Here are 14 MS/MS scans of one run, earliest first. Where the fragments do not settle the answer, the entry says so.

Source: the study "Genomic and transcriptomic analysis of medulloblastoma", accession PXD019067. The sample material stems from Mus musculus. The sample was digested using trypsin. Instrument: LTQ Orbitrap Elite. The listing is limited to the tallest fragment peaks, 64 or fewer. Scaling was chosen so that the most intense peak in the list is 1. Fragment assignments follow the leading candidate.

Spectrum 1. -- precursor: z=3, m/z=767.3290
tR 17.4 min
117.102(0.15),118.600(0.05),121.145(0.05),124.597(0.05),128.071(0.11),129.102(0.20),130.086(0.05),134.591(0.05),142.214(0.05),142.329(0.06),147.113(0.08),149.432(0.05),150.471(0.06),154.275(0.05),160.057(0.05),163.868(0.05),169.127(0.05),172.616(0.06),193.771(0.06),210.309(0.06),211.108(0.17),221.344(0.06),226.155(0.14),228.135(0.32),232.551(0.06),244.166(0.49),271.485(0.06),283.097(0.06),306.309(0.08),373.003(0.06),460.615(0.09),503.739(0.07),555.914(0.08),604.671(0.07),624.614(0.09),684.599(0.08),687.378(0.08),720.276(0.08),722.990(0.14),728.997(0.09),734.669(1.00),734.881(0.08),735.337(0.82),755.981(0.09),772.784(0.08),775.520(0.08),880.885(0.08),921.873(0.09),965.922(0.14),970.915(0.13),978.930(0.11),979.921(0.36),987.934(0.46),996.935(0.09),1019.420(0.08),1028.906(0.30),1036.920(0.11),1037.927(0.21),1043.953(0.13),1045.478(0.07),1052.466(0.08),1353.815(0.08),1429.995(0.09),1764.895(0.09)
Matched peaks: 147.113 y1, 244.166 y2, 687.378 y6, 1036.920 y17 2+, 228.135 b2, 1028.906 b17 2+, 129.102 y1-H2O, 130.086 y1-NH3, 226.155 y2-H2O, 880.885 y15-NH3 2+, 987.934 y17-H3PO4 2+, 211.108 b2-NH3, 979.921 b17-H3PO4 2+, 734.669 prec-H3PO4 3+
Candidate peptides:
* VQS(ph)QEETRSDEEDRASEPK: 30%
* VQSQEETRS(ph)DEEDRASEPK: 15%
* VQSQEET(ph)RSDEEDRASEPK: 5%
* VQSQEETRSDEEDRAS(ph)EPK: 5%
The doubt is over which residue is modified.

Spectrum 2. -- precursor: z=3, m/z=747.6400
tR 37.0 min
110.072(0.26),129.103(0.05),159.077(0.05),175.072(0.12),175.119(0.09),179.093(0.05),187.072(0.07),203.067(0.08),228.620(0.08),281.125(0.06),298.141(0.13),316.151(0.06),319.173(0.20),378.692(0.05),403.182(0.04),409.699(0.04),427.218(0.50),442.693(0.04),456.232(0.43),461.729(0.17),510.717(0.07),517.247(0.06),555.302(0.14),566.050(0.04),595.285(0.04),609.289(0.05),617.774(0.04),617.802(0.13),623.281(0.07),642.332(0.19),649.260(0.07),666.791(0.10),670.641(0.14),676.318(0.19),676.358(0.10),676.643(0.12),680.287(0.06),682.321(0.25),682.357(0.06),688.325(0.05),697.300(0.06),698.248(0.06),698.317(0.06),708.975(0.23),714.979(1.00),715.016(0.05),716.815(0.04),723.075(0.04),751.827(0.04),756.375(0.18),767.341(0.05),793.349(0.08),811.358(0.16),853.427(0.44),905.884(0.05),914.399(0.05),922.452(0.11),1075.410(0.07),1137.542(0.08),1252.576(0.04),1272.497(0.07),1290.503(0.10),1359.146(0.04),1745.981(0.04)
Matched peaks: 175.119 y1, 319.173 y3, 456.232 y4, 228.620 y4 2+, 555.302 y5, 642.332 y6, 756.375 y7, 378.692 y7 2+, 853.427 y8, 427.218 y8 2+, 510.717 y9 2+, 666.791 y12 2+, 680.287 y18 3+, 203.067 b2, 316.151 b3, 403.182 b4, 922.452 y9-H3PO4, 461.729 y9-H3PO4 2+, 1137.542 y11-H3PO4, 617.802 y12-H3PO4 2+, 751.827 y14-H3PO4 2+, 914.399 y17-H3PO4 2+, 298.141 b3-H2O, 623.281 b6-H2O, 811.358 b8-H3PO4, 1075.410 b10-H2O, 1290.503 b12-H3PO4, 175.072 a2, 714.979 prec-H3PO4 3+, 110.072 H immonium
Candidate peptides:
* DSLSTHTS(ph)PSQS(ph)PNSVHGSR: 80%
* DSLSTHT(ph)SPSQS(ph)PNSVHGSR: 15%
The doubt is over which residue is modified.

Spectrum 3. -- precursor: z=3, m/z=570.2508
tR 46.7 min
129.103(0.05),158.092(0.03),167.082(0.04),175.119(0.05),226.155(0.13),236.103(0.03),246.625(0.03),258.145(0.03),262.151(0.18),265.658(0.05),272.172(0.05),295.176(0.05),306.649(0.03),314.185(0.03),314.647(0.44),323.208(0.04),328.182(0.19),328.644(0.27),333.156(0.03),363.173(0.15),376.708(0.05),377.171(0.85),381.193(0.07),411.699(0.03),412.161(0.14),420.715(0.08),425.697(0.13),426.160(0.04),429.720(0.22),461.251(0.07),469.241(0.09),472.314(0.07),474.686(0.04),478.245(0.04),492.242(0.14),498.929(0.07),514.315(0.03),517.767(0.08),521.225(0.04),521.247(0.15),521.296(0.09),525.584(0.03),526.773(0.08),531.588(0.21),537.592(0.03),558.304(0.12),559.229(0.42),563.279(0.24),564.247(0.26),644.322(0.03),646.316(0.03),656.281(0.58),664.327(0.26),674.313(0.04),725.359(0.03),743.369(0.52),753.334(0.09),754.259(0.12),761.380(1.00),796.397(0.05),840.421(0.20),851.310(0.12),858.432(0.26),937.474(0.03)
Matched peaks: 175.119 y1, 262.151 y2, 492.242 y4, 246.625 y4 2+, 563.279 y5, 664.327 y6, 761.380 y7, 381.193 y7 2+, 858.432 y8, 429.720 y8 2+, 478.245 y9 2+, 526.773 y10 2+, 226.155 b2, 754.259 b6, 851.310 b7, 426.160 b7 2+, 474.686 b8 2+, 158.092 y1-NH3, 646.316 y6-H2O, 743.369 y7-H2O, 840.421 y8-H2O, 420.715 y8-H2O 2+, 937.474 y9-H2O, 469.241 y9-H2O 2+, 517.767 y10-H2O 2+, 295.176 b3-H3PO4, 559.229 b5-H3PO4, 656.281 b6-H3PO4, 328.644 b6-H3PO4 2+, 753.334 b7-H3PO4, 377.171 b7-H3PO4 2+, 425.697 b8-H3PO4 2+, 537.592 prec-H3PO4 3+, 564.247 prec-H2O 3+
Candidate peptides:
* KPS(ph)PS(ph)PPPPTATESR: 99%
Mods: phosphorylation on S3 and phosphorylation on S5 | Formula: C67H111N19O29P2 | Calculated mass: 1707.7270 Da | Order not shown by the fragments: K1-P2, S3-S5, T12-E13

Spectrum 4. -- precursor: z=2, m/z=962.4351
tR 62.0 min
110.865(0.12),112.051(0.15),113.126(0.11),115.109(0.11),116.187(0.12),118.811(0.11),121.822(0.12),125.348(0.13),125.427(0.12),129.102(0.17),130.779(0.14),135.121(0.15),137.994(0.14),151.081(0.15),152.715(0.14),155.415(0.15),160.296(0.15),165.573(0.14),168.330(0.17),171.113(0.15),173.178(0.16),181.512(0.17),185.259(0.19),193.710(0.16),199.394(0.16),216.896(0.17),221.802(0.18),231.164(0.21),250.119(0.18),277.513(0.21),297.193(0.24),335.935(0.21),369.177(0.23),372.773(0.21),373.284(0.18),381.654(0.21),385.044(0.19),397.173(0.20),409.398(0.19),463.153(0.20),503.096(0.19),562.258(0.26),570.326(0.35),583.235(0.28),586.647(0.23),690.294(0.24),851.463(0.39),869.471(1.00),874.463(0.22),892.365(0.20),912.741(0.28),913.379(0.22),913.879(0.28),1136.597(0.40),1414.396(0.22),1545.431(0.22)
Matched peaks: 690.294 y7, 297.193 b3, 570.326 b6, 869.471 b9, 851.463 b9-H2O, 1136.597 b12-H3PO4
Candidate peptides:
* KPASVSPTTPTS(ph)PTEGEAS: 40%
* KPASVSPTTPT(ph)SPTEGEAS: 20%
The doubt is over which residue is modified.

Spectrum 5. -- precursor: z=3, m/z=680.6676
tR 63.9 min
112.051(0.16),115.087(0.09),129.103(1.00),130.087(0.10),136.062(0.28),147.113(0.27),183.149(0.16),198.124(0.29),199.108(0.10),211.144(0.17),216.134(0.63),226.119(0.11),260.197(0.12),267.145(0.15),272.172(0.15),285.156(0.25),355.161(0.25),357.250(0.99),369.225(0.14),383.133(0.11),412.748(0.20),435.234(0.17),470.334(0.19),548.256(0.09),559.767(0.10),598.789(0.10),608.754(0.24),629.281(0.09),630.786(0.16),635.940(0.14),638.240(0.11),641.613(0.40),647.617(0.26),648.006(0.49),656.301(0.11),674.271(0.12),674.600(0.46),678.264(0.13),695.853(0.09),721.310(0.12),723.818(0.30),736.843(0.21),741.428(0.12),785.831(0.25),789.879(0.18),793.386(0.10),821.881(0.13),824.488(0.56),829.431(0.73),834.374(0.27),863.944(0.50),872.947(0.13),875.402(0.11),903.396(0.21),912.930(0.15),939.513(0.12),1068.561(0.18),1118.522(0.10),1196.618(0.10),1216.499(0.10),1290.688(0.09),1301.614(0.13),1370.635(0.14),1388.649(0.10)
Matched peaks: 147.113 y1, 260.197 y2, 357.250 y3, 470.334 y4, 824.488 y7, 412.748 y7 2+, 939.513 y8, 1068.561 y9, 1196.618 y10, 695.853 y12 2+, 829.431 y15 2+, 912.930 y16 2+, 216.134 b2, 383.133 b3, 1216.499 b11, 608.754 b11 2+, 721.310 b13 2+, 785.831 b14 2+, 129.103 y1-H2O, 130.087 y1-NH3, 863.944 y16-H3PO4 2+, 198.124 b2-H2O, 199.108 b2-NH3, 285.156 b3-H3PO4, 1118.522 b11-H3PO4, 559.767 b11-H3PO4 2+, 736.843 b14-H3PO4 2+, 793.386 b15-H3PO4 2+, 648.006 prec-H3PO4 3+, 183.149 int IP-CO, 211.144 int IP, 226.119 int PQ, 355.161 int PQE
Candidate peptides:
* SKS(ph)PGLGHQEDPQEIPLK: 99%
Mods: phosphorylation on S3 | Formula: C85H139N24O32P | Calculated mass: 2038.9725 Da | Order not shown by the fragments: S1-K2, P4-L6, G7-H8, P12-Q13

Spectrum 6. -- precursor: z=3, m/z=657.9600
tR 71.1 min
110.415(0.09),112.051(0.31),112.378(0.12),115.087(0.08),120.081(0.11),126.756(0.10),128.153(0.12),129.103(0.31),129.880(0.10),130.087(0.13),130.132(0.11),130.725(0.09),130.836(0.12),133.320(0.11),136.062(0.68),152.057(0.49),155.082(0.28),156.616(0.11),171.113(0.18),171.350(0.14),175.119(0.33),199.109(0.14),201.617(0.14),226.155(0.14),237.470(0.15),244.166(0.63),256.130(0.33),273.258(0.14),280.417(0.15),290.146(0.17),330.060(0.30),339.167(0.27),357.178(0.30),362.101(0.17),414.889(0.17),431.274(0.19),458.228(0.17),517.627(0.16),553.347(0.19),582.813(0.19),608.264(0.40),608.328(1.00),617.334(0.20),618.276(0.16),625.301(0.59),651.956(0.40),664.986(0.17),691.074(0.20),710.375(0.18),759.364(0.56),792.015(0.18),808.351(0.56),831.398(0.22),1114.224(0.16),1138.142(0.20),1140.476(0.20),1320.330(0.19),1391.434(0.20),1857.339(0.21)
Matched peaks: 244.166 y2, 808.351 y14 2+, 199.109 b2, 256.130 b3, 357.178 b4, 129.103 y1-H2O, 130.087 y1-NH3, 226.155 y2-H2O, 458.228 y8-H3PO4 2+, 759.364 y14-H3PO4 2+, 339.167 b4-H2O, 171.113 a2, 625.301 prec-H3PO4 3+, 651.956 prec-H2O 3+
Candidate peptides:
* TPGTPGTPSYPRT(ph)PGT(ph)PK: 60%
* TPGTPGT(ph)PSYPRT(ph)PGTPK: 10%
* TPGTPGT(ph)PSYPRTPGT(ph)PK: 5%
The doubt is over which residue is modified.

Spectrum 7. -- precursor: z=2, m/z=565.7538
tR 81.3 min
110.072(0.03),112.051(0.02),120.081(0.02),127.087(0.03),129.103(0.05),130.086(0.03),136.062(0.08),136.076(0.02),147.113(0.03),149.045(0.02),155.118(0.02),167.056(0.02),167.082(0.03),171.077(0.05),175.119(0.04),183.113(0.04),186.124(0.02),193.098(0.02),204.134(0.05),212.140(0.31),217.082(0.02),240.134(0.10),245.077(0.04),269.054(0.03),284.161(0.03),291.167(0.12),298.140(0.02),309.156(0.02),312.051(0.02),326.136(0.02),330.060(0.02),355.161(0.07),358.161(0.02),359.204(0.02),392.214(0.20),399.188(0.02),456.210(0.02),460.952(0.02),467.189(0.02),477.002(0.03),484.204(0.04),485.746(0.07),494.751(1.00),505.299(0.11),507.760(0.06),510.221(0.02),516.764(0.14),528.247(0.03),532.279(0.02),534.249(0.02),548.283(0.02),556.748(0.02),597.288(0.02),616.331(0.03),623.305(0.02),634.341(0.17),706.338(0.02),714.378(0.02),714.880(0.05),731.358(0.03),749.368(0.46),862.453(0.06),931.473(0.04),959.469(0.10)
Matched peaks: 147.113 y1, 204.134 y2, 291.167 y3, 392.214 y4, 505.299 y5, 634.341 y6, 749.368 y7, 862.453 y8, 269.054 b2, 129.103 y1-H2O, 130.086 y1-NH3, 186.124 y2-H2O, 616.331 y6-H2O, 731.358 y7-H2O, 931.473 y9-H3PO4, 171.077 b2-H3PO4, 284.161 b3-H3PO4, 399.188 b4-H3PO4, 516.764 prec-H3PO4 2+, 556.748 prec-H2O 2+, 358.161 int LDE
Candidate peptides:
* TS(ph)LDEITSGK: 80%
* T(ph)SLDEITSGK: 15%
The doubt is over which residue is modified.

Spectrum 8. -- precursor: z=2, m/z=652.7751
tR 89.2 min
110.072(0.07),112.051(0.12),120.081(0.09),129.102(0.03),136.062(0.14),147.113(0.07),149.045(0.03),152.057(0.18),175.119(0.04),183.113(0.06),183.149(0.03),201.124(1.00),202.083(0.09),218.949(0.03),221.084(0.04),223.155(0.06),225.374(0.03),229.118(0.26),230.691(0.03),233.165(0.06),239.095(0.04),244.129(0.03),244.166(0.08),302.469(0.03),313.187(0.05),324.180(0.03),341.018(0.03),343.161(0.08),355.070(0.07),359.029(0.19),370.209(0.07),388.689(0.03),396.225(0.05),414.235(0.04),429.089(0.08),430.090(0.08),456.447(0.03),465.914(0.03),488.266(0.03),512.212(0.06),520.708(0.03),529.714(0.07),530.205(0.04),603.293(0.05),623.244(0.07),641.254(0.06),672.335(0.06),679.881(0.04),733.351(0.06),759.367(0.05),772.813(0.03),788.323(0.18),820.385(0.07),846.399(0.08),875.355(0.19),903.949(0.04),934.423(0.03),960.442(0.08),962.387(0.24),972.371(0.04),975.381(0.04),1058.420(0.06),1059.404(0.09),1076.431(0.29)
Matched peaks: 147.113 y1, 244.166 y2, 512.212 y4, 641.254 y5, 788.323 y6, 875.355 y7, 962.387 y8, 1076.431 y9, 229.118 b2, 343.161 b3, 129.102 y1-H2O, 313.187 y3-H3PO4, 414.235 y4-H3PO4, 623.244 y5-H2O, 1058.420 y9-H2O, 1059.404 y9-NH3, 529.714 y9-H2O 2+, 530.205 y9-NH3 2+, 201.124 a2, 202.083 int NS, 120.081 F immonium
Candidate peptides:
* DLNSSFETS(ph)PK: 98%
Mods: phosphorylation on S9 | Formula: C52H82N13O24P | Calculated mass: 1303.5333 Da | Order not shown by the fragments: D1-L2, T8-S9

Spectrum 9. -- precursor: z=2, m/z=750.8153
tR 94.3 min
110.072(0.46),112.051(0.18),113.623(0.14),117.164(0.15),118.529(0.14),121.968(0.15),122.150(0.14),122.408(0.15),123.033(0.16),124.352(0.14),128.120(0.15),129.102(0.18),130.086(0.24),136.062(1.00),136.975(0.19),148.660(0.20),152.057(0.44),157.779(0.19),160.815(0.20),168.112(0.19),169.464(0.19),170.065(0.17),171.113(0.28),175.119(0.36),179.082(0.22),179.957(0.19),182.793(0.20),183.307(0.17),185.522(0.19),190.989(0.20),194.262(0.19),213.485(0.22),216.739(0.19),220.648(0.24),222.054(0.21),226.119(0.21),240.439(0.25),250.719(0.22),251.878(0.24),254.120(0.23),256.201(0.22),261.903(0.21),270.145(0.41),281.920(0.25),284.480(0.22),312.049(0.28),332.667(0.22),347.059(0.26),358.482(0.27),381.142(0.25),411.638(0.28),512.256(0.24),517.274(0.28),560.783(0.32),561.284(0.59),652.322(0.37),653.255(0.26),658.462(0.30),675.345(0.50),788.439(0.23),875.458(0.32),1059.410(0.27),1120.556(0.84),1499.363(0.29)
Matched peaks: 175.119 y1, 517.274 y5, 675.345 y7, 788.439 y8, 875.458 y9
Candidate peptides:
* (ac)-AESS(ph)ESLSASSPAR: 65%
* (ac)-AES(ph)SESLSASSPAR: 20%
The doubt is over which residue is modified.

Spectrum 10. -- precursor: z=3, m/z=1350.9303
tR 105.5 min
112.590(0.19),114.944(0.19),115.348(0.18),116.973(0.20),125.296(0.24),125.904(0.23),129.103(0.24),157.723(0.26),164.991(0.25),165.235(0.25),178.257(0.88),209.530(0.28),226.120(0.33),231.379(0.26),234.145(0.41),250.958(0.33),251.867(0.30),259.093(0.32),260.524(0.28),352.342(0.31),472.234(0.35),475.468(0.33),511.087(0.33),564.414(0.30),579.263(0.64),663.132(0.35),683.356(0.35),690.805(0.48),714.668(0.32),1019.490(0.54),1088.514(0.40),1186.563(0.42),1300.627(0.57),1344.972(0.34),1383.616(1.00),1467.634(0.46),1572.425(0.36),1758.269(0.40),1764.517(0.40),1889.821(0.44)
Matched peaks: 234.145 y2, 579.263 y5, 1019.490 y9, 1300.627 y12, 1467.634 y13, 1383.616 b13, 129.103 y1-H2O, 1088.514 y10-H2O
Candidate peptides:
* NIQQDNSEAGTQPQVQTDGQQTSQS(ph)PPSPELTSEESK: 45%
* NIQQDNSEAGTQPQVQTDGQQTSQSPPS(ph)PELTSEESK: 5%
The doubt is over which residue is modified.

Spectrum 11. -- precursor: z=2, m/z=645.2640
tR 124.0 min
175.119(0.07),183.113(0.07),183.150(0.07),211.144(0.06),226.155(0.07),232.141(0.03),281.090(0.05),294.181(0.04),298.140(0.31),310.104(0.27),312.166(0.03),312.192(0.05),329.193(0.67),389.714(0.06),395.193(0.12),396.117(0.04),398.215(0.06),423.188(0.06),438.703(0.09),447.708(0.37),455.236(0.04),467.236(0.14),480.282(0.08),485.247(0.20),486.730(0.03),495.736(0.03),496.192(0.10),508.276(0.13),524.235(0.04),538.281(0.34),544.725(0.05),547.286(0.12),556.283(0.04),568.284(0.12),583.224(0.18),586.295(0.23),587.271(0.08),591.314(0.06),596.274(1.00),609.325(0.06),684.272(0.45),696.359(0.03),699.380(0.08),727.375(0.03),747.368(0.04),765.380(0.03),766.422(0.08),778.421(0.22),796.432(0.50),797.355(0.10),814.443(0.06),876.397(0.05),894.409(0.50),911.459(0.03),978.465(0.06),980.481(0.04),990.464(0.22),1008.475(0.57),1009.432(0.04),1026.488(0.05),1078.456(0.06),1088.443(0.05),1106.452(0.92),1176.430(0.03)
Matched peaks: 175.119 y1, 232.141 y2, 329.193 y3, 496.192 y4, 583.224 y5, 684.272 y6, 797.355 y7, 894.409 y8, 447.708 y8 2+, 1009.432 y9, 1176.430 y10, 281.090 b2, 396.117 b3, 312.166 y3-NH3, 398.215 y4-H3PO4, 485.247 y5-H3PO4, 586.295 y6-H3PO4, 699.380 y7-H3PO4, 796.432 y8-H3PO4, 876.397 y8-H2O, 438.703 y8-H2O 2+, 911.459 y9-H3PO4, 1078.456 y10-H3PO4, 183.113 b2-H3PO4, 298.140 b3-H3PO4, 395.193 b4-H3PO4, 508.276 b5-H3PO4, 609.325 b6-H3PO4, 696.359 b7-H3PO4, 596.274 prec-H3PO4 2+, 183.150 int PL-CO, 211.144 int PL, 294.181 int PLT-H2O, 312.192 int PLT
Candidate peptides:
* IS(ph)DPLTSS(ph)PGR: 99%
Mods: phosphorylation on S2 and phosphorylation on S8 | Formula: C47H82N14O24P2 | Calculated mass: 1288.5102 Da | Order not shown by the fragments: none

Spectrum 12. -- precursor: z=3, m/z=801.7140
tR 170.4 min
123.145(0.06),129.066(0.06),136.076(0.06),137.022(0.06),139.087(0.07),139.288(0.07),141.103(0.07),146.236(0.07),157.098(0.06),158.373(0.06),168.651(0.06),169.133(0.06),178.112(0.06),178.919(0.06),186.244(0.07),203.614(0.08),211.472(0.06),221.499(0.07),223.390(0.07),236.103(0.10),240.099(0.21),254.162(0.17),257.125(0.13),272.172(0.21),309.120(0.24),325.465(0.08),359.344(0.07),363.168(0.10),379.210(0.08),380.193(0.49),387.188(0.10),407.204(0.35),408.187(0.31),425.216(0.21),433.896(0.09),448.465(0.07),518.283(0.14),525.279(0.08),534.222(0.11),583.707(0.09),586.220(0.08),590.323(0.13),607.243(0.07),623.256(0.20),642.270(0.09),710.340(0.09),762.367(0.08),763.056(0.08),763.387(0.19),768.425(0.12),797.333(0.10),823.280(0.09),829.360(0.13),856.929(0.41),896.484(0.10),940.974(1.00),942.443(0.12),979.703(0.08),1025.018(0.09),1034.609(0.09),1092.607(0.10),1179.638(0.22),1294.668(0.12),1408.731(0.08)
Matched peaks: 518.283 y4, 768.425 y6, 896.484 y7, 1092.607 y9, 1179.638 y10, 590.323 y10 2+, 1294.668 y11, 856.929 y15 2+, 940.974 y17 2+, 257.125 b2, 387.188 y3-H2O, 1025.018 y19-H3PO4 2+, 240.099 b2-NH3, 425.216 b4-H3PO4, 379.210 int QHL, 534.222 int PSSFD
Candidate peptides:
* QQS(ph)VPAPSSFDSPVQHLLEEK: 90%
Mods: phosphorylation on S3 | Formula: C102H160N27O38P | Calculated mass: 2402.1155 Da | Order not shown by the fragments: S3-V4, P5-A6, P7-F10, P13-V14, H16-L17, L18-K21

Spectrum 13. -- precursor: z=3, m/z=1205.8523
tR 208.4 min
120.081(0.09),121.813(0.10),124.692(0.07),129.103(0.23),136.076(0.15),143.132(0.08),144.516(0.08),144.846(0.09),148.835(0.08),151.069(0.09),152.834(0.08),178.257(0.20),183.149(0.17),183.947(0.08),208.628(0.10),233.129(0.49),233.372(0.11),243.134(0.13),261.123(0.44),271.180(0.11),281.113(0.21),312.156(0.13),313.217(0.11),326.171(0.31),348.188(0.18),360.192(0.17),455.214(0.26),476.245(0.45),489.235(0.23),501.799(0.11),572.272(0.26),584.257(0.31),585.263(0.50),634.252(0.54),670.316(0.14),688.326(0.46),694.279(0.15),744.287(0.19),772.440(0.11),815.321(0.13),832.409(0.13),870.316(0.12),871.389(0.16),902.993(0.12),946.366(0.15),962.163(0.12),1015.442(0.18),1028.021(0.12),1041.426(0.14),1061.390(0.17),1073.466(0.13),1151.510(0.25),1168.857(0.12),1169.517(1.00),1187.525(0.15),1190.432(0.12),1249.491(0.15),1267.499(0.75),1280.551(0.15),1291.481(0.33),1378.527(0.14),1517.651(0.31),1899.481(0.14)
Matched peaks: 348.188 y4, 476.245 y6, 688.326 y8, 1267.499 y15, 634.252 y15 2+, 1517.651 b13, 129.103 y1-H2O, 670.316 y8-H2O, 871.389 y11-H3PO4, 1015.442 y13-H3PO4, 1169.517 y15-H3PO4, 1249.491 y15-H2O, 585.263 y15-H3PO4 2+, 1378.527 y16-H2O, 233.129 int PY-CO, 243.134 int LE, 261.123 int PY, 326.171 int PLD, 360.192 int PYV, 455.214 int PLDE, 489.235 int PYVE, 584.257 int PLDEE, 744.287 int PLDEEC(cam), 136.076 Y immonium
Candidate peptides:
* LIPLDEEC(cam)AMDETPYVETLEPGGSGGS(ph)PDGAGGSK: 60%

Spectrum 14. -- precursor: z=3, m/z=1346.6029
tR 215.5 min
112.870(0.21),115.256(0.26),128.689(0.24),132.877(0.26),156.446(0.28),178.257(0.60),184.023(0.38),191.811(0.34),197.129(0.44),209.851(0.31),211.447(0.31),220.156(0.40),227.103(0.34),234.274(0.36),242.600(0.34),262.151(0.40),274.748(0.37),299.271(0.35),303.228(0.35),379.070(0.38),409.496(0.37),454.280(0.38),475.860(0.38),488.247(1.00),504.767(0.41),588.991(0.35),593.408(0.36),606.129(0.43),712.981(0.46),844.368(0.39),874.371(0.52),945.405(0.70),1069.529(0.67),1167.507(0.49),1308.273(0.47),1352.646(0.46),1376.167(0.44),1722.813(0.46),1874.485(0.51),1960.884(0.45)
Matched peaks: 262.151 y2, 488.247 y4, 1167.507 y11, 874.371 b9, 945.405 b10, 1069.529 y11-H3PO4
Candidate peptides:
* HSSFADTGAAPSALS(ph)PESPVLATSPEPWGPSLSAS(ph)PESR: 25%
* HSSFADTGAAPSALS(ph)PESPVLATSPEPWGPSLS(ph)ASPESR: 15%
* HSSFADTGAAPS(ph)ALSPESPVLATSPEPWGPSLSAS(ph)PESR: 5%
The doubt is over which residue is modified.